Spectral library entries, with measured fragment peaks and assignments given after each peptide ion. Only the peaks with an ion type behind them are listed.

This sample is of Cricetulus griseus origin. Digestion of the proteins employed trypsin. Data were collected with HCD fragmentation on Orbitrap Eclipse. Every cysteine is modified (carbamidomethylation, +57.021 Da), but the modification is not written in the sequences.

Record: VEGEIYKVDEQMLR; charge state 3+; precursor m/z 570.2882
- 175.119 | 999 y1,
- 201.123 | 946 a2,
- 229.119 | 412 b2,
- 271.177 | 170 y2-NH3,
- 288.203 | 700 y2,
- 300.155 | 193 internal-GEI,
- 316.114 | 133 internal-EGE,
- 330.167 | 191 y5-NH3++,
- 509.773 | 184 y8++,
- 591.303 | 208 y9++,
- 676.349 | 154 y5,
- 740.876 | 711 y12++,
- 791.369 | 447 y6,
- 796.383 | 190 y13-H2O++,
- 805.401 | 468 y13++,
- 890.442 | 588 y7,
- 1018.531 | 409 y8,
- 1181.597 | 193 y9
P(correct): 0.99

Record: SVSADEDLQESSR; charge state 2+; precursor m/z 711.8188
- 159.077 | 110 internal-SA,
- 159.112 | 999 a2,
- 175.120 | 69 y1,
- 187.107 | 423 b2,
- 245.077 | 70 internal-DE,
- 256.128 | 140 b3-H2O,
- 262.152 | 45 y2,
- 274.103 | 103 internal-SAD,
- 274.140 | 130 b3,
- 327.167 | 54 b4-H2O,
- 349.182 | 130 y3,
- 360.105 | 59 internal-DED,
- 403.144 | 44 internal-SADE,
- 442.191 | 25 b5-H2O,
- 478.224 | 193 y4,
- 606.285 | 290 y5,
- 686.252 | 31 b7-H2O,
- 702.825 | 36 p-H2O++,
- 719.365 | 258 y6,
- 817.374 | 27 y7-NH3,
- 834.392 | 355 y7,
- 945.424 | 45 b9,
- 963.432 | 300 y8,
- 1078.462 | 545 y9,
- 1149.497 | 304 y10,
- 1218.529 | 77 y11-H2O,
- 1219.498 | 36 y11-NH3,
- 1236.532 | 879 y11
P(correct): 0.99